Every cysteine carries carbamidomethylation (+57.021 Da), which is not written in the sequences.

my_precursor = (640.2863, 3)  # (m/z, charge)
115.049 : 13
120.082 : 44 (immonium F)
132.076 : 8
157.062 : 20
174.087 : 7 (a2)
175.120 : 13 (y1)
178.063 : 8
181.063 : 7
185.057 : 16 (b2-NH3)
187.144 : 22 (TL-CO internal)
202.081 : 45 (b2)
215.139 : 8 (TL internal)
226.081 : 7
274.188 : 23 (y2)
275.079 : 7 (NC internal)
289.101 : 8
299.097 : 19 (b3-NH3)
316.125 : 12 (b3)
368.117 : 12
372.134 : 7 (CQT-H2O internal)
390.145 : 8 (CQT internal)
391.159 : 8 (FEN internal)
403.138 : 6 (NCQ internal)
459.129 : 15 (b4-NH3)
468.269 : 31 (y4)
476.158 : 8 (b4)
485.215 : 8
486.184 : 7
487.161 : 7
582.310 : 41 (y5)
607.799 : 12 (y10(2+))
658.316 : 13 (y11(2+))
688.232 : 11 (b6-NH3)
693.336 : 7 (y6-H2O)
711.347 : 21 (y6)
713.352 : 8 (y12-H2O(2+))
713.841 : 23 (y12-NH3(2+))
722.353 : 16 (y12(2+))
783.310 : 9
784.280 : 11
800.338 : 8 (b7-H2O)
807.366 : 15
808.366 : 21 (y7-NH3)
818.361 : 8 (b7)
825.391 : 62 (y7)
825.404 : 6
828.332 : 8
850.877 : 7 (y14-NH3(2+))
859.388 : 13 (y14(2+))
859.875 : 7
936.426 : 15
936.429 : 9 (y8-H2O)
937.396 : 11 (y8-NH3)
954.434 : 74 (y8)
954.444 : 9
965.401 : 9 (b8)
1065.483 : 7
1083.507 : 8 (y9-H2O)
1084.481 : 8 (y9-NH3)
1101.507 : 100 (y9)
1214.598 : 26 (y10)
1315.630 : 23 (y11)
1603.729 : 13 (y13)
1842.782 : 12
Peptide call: SNNCQTLFENENGHVR 99%
Modified residues: only the fixed ones | Molecular formula: C77H119N27O29S | Theoretical neutral mass: 1917.8388 Da | Precursor mass error: -0.9 ppm | Intensity explained: 81% | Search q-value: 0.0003 | Organism: Cicer arietinum | Observed mass: 1917.837 Da

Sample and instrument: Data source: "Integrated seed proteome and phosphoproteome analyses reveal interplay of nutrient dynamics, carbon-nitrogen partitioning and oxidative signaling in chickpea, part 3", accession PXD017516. The origin of the sample is Cicer arietinum. Recorded for this sample: material: seed; extract: TiO2 phosphopeptide enrichment. The digestion used trypsin. Instrument for these spectra: TripleTOF 6600.